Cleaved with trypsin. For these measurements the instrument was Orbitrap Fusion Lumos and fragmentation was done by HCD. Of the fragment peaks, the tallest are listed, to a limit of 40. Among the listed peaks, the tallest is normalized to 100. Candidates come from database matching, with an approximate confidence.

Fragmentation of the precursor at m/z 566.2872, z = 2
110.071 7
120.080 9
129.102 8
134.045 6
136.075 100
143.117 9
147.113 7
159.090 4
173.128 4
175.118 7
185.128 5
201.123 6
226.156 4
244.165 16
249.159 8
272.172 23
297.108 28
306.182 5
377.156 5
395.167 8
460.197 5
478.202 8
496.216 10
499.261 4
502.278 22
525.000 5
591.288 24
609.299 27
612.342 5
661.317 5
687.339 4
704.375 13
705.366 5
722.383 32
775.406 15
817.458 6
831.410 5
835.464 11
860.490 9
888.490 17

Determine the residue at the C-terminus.
It is aspartate (D).

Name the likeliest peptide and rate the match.
- EQHTLIIYD (very strong, 99%)

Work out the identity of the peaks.
136.075 immonium Y | 722.383 b6 | 297.108 y2 | 609.299 b5 | 591.288 b5-H2O | 704.375 b6-H2O | 835.464 b7 | 496.216 b4 | 478.202 b4-H2O | 395.167 b3 | 110.071 immonium H | 134.045 y1 | 817.458 b7-H2O | 377.156 b3-H2O

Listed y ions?
y1 and y2.